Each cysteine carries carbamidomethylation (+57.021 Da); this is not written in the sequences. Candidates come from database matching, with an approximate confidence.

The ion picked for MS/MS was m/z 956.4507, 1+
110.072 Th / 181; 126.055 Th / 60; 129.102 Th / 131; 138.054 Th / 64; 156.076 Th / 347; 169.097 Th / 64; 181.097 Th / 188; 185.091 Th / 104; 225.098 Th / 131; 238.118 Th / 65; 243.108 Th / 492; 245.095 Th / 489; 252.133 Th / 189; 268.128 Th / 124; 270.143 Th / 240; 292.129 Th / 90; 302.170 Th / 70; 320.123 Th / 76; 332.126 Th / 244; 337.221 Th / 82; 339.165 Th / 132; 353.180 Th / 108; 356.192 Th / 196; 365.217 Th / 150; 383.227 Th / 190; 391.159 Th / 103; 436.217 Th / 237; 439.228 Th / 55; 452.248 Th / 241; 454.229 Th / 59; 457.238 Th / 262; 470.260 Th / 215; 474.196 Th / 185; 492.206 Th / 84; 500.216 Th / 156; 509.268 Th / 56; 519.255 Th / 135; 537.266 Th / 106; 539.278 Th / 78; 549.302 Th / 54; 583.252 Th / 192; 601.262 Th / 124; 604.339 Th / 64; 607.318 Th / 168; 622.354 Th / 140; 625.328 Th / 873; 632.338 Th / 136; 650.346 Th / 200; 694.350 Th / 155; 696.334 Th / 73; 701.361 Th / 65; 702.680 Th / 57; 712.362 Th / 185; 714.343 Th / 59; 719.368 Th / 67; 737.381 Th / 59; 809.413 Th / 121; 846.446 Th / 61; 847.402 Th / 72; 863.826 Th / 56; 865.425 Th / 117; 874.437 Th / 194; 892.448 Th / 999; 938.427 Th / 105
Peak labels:
156.076: y1
243.108: y2
356.192: y3
457.238: y4
625.328: y6
712.362: y7
809.413: y8
245.095: b2
332.126: b3
500.216: b5
601.262: b6
714.343: b7
225.098: y2-H2O
439.228: y4-H2O
607.318: y6-H2O
694.350: y7-H2O
181.097: b2-CH4SO
268.128: b3-CH4SO
436.217: b5-CH4SO
537.266: b6-CH4SO
583.252: b6-H2O
650.346: b7-CH4SO
696.334: b7-H2O
737.381: b8-CH4SO
892.448: prec-CH4SO
169.097: internal PA
185.091: internal PS
252.133: internal PAT-H2O
270.143: internal PAT
302.170: internal TLS
353.180: internal PSPA
383.227: internal PATL
454.229: internal PSPAT
470.260: internal PATLS
110.072: imm(H)
Peptide candidates:
1. M(ox)PSPATLSH [0.99]
Theoretical neutral mass: 955.4433 Da; Precursor error: +0.1 ppm; Bond coverage: 7 of 8; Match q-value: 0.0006; From protein: Nuclear factor erythroid 2-related factor 2 (NFE2L2, Q16236); Location: 299-307; Observed mass: 955.443 Da

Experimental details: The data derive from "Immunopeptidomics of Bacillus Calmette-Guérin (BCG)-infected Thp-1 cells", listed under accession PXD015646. Conditions of this sample: organism: Homo sapiens infected with Mycobacterium bovis BCG; strain: THP-1; material: macrophage-like cells (PMA-differentiated); treatment: infection with BCG-GFP; extract: HLA class I-bound peptides (W6/32 immunoprecipitation); fraction: pooled even HPLC fractions. No protease digestion was performed before the peptides were measured. Measurements were performed with Orbitrap Fusion Lumos as the instrument.